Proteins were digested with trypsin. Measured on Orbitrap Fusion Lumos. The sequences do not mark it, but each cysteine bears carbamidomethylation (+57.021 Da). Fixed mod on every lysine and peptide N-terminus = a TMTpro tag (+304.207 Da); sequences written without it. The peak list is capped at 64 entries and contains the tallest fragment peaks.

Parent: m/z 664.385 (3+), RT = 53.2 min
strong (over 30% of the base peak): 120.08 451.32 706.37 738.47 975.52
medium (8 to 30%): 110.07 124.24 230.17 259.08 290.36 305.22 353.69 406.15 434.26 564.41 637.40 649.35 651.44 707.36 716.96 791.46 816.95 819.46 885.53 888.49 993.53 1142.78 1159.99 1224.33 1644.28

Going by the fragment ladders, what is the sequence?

The precursor m/z of 664.385 at charge 3+ translates to a neutral mass of 1990.133 Da.

Here is the y series, read from the C-terminus and starting from water plus a proton (19.018):
y1 451.32: +432.30 = K(+304.21)
y2 564.41: +113.09 = L/I
y3 651.44: +87.03 = S
y4 738.47: +87.03 = S
y5 885.53: +147.06 = F
Going from the last y ion to the whole peptide (MH+): 1105.61 = a gap that this step does not resolve

b series read N-terminus first; origin at a proton (1.007):
b1 434.26: +433.25 = E with the terminal +304.21
b3 649.35: +215.09 = a mass that would fit N + T, or Q + S
b4 706.37: +57.02 = G
b5 819.46: +113.09 = L/I
b7 993.53: +174.07 = a mass that would fit S + S

Between the cleavages of b 993.53 and y 885.53, by the precursor mass: 113.09 = L/I

That gives E(215.09 Da)GL(174.07 Da)LFSSLK; these steps do not settle the rest. L is written for L/I.

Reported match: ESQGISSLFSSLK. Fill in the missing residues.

Gap 215.09 -> SQ (215.091)
Gap 174.07 -> SS (174.064)
Its calculated mass is 1990.123 Da, and the precursor gives 1990.133.

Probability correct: 99%
Marked peaks:
m/z 120.08: immonium F
m/z 305.22: whole tag
m/z 434.26: b1
m/z 451.32: y1
m/z 564.41: y2
m/z 649.35: b3
m/z 651.44: y3
m/z 706.37: b4
m/z 738.47: y4
m/z 791.46: a5
m/z 819.46: b5
m/z 885.53: y5
m/z 888.49: b6-H2O
m/z 975.52: b7-H2O
m/z 993.53: b7